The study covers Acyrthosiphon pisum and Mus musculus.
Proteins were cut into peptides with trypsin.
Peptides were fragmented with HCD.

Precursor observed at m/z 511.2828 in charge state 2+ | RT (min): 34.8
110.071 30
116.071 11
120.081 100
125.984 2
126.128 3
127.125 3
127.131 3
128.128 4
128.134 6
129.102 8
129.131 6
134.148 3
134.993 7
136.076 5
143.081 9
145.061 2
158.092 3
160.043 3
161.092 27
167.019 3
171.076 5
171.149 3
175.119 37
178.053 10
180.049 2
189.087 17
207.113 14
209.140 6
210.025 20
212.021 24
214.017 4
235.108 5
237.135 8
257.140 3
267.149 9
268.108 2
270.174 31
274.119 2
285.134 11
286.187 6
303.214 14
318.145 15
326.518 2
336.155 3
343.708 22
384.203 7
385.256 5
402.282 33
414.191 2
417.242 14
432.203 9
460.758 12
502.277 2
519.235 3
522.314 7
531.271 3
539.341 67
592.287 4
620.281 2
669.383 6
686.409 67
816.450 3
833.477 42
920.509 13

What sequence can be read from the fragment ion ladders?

Precursor record: m/z 511.2828 | charge 2+ | neutral mass 1020.551 Da.

Beginning at water plus a proton (19.018), read the y ions from the C-terminus:
y1 175.119: +156.101 = R
y2 303.214: +128.095 = K
y3 402.282: +99.068 = V
y4 539.341: +137.059 = H
y5 686.409: +147.068 = F
y6 833.477: +147.068 = F
y7 920.509: +87.032 = S
Step from the last y ion to MH+: 101.05 = T

The b series goes from the N-terminus, and its starting value is a proton (1.007):
b2 189.087: +188.080 = perhaps G + M, or S + T (order unknown)
b3 336.155: +147.068 = F
b5 620.281: +284.126 = perhaps F + H (order unknown)
Whole peptide (MH+, less water) minus the last b ion: 383.27 = a stretch that the mass alone does not identify

Match = TSFFHVKR, mass (calc.) = 1020.550 Da.

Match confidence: near certain, 99%
Peak labels: 175.119 [y1 +R], 303.214 [y2 +K], 402.282 [y3 +V], 539.341 [y4 +H], 270.174 [y4^2+], 686.409 [y5 +F], 343.708 [y5^2+], 833.477 [y6 +F], 417.242 [y6^2+], 920.509 [y7 +S], 460.758 [y7^2+], 189.087 [b2 +TS], 336.155 [b3 +F], 620.281 [b5 +FH], 158.092 [y1-NH3], 286.187 [y2-NH3], 385.256 [y3-NH3], 522.314 [y4-NH3], 669.383 [y5-NH3], 816.450 [y6-NH3], 171.076 [b2-H2O], 318.145 [b3-H2O], 161.092 [a2], 592.287 [a5], 502.277 [precursor-H2O^2+], 207.113 [internal SF-CO], 209.140 [internal HV-CO], 235.108 [internal SF], 237.135 [internal HV], 257.140 [internal FH-CO], 285.134 [internal FH], 384.203 [internal FHV], 432.203 [internal FFH], 519.235 [internal SFFH], 531.271 [internal FFHV], 110.071 [imm. H], 120.081 [imm. F]